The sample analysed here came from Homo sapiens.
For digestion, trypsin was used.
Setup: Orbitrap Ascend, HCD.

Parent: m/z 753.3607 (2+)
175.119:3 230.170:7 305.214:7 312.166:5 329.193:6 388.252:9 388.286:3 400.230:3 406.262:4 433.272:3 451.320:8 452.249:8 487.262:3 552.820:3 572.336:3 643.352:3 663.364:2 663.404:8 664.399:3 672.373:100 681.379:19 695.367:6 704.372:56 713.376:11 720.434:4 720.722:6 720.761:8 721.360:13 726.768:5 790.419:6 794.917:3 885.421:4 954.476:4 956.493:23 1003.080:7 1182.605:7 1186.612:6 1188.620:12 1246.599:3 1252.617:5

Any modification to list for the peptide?
Yes, as follows: a TMTpro tag on the N-terminus, oxidation on M1 and phosphorylation on S3.

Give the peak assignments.
175.12 y1 +R; 329.19 y3 +PG; 400.23 y4 +A; 487.26 y5 +S; 643.35 y7 +GV; 790.42 y8 +F; 452.25 b1 +[TMTpro]-M[Oxidation]; 312.17 y3-NH3; 956.49 y10-H3PO4; 704.37 prec-H3PO4++; 721.36 prec-CH4SO++; 305.21 whole tag

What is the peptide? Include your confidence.
[TMTpro]-M[Oxidation]PS[Phospho]FGVSAPGR, secure, 99%

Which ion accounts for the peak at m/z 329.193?
The peak at m/z 329.193 is assigned to y3, which represents the last 3 residues (PGR), charge 1+.

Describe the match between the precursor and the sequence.
The error is -0.1 ppm, given a calculated m/z of 753.3608.

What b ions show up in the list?
b1.

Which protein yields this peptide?
Protein AHNAK2 (AHNAK2, Q8IVF2), residues 1995 to 2005.